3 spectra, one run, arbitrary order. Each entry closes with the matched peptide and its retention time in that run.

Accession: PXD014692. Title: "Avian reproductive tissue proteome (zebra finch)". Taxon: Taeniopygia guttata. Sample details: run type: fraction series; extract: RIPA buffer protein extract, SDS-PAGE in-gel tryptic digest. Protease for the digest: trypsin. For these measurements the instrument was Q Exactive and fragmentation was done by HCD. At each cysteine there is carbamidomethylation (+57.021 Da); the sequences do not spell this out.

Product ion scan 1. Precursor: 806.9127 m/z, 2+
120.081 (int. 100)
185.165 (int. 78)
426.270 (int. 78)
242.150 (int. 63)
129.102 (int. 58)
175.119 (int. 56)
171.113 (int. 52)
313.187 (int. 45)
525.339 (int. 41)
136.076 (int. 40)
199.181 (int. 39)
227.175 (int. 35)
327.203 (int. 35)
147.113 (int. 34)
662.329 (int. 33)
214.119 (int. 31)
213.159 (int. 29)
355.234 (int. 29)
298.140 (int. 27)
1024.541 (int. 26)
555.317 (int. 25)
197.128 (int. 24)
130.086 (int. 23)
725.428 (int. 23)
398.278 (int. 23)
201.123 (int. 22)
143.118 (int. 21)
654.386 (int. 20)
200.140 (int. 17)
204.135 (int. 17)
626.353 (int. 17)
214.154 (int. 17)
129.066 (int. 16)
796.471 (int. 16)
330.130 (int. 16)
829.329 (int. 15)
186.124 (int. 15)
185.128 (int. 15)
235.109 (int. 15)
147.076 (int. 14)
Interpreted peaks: 147.076 (y2), 171.113 (b2), 242.150 (b3), 313.187 (b4), 426.270 (b5), 525.339 (b6), 654.386 (b7), 1024.541 (b11), 129.066 (y2-H2O), 143.118 (a2), 214.154 (a3), 398.278 (a5), 214.119 (int AAA), 327.203 (int AAAL), 330.130 (int VDD), 355.234 (int AALV)
Rank 1: VAAALVEAANNVDDLAG
Confidence in the match: very high
Recorded at 168.3 min

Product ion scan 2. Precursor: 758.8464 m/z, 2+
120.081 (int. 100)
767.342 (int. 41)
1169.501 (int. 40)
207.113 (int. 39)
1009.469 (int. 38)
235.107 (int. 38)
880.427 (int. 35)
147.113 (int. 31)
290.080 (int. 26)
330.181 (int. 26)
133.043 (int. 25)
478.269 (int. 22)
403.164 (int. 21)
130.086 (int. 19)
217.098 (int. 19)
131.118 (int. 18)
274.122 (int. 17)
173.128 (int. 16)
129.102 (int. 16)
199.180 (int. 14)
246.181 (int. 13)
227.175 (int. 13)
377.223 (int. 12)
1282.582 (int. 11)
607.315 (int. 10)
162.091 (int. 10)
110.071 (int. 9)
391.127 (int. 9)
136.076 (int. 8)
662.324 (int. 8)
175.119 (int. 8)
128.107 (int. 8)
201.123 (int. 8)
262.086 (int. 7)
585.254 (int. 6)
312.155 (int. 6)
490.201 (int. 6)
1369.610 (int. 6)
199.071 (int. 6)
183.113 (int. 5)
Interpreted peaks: 147.113 (y1), 246.181 (y2), 377.223 (y3), 478.269 (y4), 607.315 (y5), 767.342 (y6), 880.427 (y7), 1009.469 (y8), 1169.501 (y9), 585.254 (y9++), 1282.582 (y10), 1369.610 (y11), 235.107 (b2), 129.102 (y1-H2O), 130.086 (y1-NH3), 217.098 (b2-H2O), 330.181 (b3-H2O), 207.113 (a2), 173.128 (int SL-CO), 183.113 (int SL-H2O), 201.123 (int SL), 262.086 (int CE-CO), 274.122 (int LC), 290.080 (int CE), 391.127 (int CET), 403.164 (int LCE), 120.081 (immonium F), 133.043 (immonium C(cam))
Rank 1: FSLCEICETMVK
Confidence in the match: very high
Recorded at 167.3 min

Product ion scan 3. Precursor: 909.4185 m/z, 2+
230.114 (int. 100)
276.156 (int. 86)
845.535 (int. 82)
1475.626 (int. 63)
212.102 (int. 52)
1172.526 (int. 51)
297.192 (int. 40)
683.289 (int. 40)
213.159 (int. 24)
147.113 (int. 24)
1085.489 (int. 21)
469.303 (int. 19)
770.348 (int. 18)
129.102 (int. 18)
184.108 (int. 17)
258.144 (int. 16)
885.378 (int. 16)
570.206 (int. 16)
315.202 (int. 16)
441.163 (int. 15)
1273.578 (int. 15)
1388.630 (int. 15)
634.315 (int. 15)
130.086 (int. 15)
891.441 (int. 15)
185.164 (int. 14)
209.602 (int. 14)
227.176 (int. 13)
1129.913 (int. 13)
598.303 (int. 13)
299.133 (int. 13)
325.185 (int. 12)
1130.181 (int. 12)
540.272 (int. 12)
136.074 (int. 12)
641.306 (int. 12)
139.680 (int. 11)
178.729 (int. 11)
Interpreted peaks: 147.113 (y1), 276.156 (y2), 540.272 (y4), 641.306 (y5), 770.348 (y6), 885.378 (y7), 1085.489 (y9), 1172.526 (y10), 1273.578 (y11), 1388.630 (y12), 1475.626 (y13), 230.114 (b3), 129.102 (y1-H2O), 130.086 (y1-NH3), 258.144 (y2-H2O), 212.102 (b3-H2O), 325.185 (b4-H2O), 136.074 (immonium Y)
Rank 1: AGTLSDTSSLDETTYEK
Confidence in the match: very high
Recorded at 62.8 min